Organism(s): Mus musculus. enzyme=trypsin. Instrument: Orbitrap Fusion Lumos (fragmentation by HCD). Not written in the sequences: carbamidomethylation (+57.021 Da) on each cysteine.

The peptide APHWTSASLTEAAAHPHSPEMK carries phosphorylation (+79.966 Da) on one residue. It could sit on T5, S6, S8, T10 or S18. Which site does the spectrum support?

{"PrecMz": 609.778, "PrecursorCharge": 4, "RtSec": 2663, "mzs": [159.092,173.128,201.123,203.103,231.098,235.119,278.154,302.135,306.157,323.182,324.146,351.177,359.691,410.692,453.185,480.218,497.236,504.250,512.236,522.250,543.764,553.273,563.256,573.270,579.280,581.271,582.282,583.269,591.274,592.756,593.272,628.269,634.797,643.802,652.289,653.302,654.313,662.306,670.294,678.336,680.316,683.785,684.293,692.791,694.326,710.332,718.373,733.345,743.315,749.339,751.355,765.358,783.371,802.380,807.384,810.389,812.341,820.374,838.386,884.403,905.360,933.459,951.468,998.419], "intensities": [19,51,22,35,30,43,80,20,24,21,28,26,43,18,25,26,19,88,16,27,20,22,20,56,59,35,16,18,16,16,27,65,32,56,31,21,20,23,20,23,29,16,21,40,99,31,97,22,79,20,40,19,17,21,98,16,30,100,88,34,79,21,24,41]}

The location is S18: APHWTSASLTEAAAHPHS(ph)PEMK. For y11++ at 628.269, y12++ at 692.791 and y7+ at 905.360, S18 gives a match and placement on T10 gives none. Evidence: y13++ at 743.315, b8+ at 838.386 and y7+ at 905.360. Fits S18. Does not fit S8. y13++ at 743.315, b8+ at 838.386 and y7+ at 905.360 can be explained by S18 but not by S6.

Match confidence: confident
Matched peaks:
m/z 159.09: immonium W
m/z 173.13: int SL-CO
m/z 201.12: int SL
m/z 203.10: int TE-CO
m/z 231.10: int TE
m/z 235.12: int PH
m/z 278.15: y2+
m/z 302.14: int TEA
m/z 306.16: b3+
m/z 324.15: int HW
m/z 351.18: int AAAH
m/z 410.69: b8-H2O++
m/z 453.19: y7++
m/z 504.25: y4+
m/z 522.25: int PHWT
m/z 543.76: y10-H3PO4++
m/z 573.27: y5-H3PO4+
m/z 579.28: y11-H3PO4++
m/z 582.28: b11-H2O++
m/z 592.76: y10++
m/z 628.27: y11++
m/z 643.80: y12-H3PO4++
m/z 662.31: b6-H2O+
m/z 680.32: b6+
m/z 683.79: y12-H2O++
m/z 684.29: y12-H2O++ M+1
m/z 692.79: y12++
m/z 694.33: y13-H3PO4++
m/z 710.33: y6-H3PO4+
m/z 733.35: b7-H2O+
m/z 743.32: y13++
m/z 751.36: b7+
m/z 807.38: y7-H3PO4+
m/z 810.39: a8+
m/z 820.37: b8-H2O+
m/z 838.39: b8+
m/z 905.36: y7+
m/z 933.46: b9-H2O+
m/z 951.47: b9+